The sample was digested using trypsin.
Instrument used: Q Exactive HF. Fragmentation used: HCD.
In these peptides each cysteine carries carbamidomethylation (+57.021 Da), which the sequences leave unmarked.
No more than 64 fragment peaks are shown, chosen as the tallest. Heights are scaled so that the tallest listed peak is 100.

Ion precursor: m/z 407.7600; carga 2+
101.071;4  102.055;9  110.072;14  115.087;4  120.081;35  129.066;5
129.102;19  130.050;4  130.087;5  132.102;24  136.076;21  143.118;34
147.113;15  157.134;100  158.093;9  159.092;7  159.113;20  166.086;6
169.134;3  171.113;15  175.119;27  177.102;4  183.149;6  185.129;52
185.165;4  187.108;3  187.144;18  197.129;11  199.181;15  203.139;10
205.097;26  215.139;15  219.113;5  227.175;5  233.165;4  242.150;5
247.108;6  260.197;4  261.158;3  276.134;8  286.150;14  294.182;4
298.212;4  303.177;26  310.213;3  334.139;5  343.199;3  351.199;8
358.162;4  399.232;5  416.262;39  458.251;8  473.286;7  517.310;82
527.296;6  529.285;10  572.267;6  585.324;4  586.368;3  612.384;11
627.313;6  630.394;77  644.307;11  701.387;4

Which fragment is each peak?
{"175.12": "y1", "303.18": "y3", "416.26": "y4", "517.31": "y5", "630.39": "y6", "185.13": "b2", "298.21": "b3", "158.09": "y1-NH3", "286.15": "y3-NH3", "399.23": "y4-NH3", "612.38": "y6-H2O", "157.13": "a2", "101.07": "int GA-CO", "129.07": "int GA", "143.12": "int IG-CO", "171.11": "int IG", "187.14": "int LT-CO", "197.13": "int LT-H2O", "199.18": "int LL-CO", "215.14": "int LT", "227.18": "int LL", "242.15": "int IGA", "343.20": "int TIGA"}

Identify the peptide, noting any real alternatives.
* ALLTIGAR | 0.99